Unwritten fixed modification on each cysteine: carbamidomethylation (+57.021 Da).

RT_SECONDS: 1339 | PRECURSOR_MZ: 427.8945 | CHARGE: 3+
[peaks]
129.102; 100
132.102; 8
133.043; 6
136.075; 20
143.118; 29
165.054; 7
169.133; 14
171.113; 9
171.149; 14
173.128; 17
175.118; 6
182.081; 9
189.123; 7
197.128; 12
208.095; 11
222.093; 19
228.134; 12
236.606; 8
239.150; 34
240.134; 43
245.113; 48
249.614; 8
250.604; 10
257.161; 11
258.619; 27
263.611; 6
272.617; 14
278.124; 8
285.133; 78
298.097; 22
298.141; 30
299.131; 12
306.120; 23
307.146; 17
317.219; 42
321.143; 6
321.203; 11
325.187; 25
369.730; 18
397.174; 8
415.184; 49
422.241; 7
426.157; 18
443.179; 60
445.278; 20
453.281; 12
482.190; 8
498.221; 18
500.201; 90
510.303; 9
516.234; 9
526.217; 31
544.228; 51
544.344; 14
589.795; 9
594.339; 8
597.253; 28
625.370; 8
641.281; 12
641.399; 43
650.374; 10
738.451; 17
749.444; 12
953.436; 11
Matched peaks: 132.102 = y1 +L, 189.123 = y2 +G, 317.219 = y3 +K, 445.278 = y4 +Q, 544.344 = y5 +V, 641.399 = y6 +P, 321.203 = y6++, 738.451 = y7 +P, 369.730 = y7++, 306.120 = b3 +(-17.03)-QGH, 443.179 = b4 +H, 222.093 = b4++, 544.228 = b5 +T, 272.617 = b5++, 641.281 = b6 +P, 321.143 = b6++, 171.113 = y2-H2O, 426.157 = b4-NH3, 526.217 = b5-H2O, 263.611 = b5-H2O++, 278.124 = a3, 415.184 = a4, 516.234 = a5, 325.187 = internal PVQ, 422.241 = internal PPVQ, 453.281 = internal PVQK, 510.303 = internal PVQKG
Putative IDs:
1. (-17.03)-QGHHTPPVQKGL [0.99]
Modified residues: cyclisation to pyroglutamate on the N-terminus
Molecular formula: C57H88N18O16
Error: -0.7 ppm
Share of listed intensity explained: 40%
Backbone bonds with an ion: 9 of 11
From protein: Cytochrome c oxidase subunit 3 (MT-CO3, P00414)
Observed mass: 1280.662 Da

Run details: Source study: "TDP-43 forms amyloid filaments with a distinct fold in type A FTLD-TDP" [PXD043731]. The sample was sourced from Homo sapiens. Protein digestion was performed with chymotrypsin. Mass spectrometer: Orbitrap Eclipse. Fragmentation method: HCD.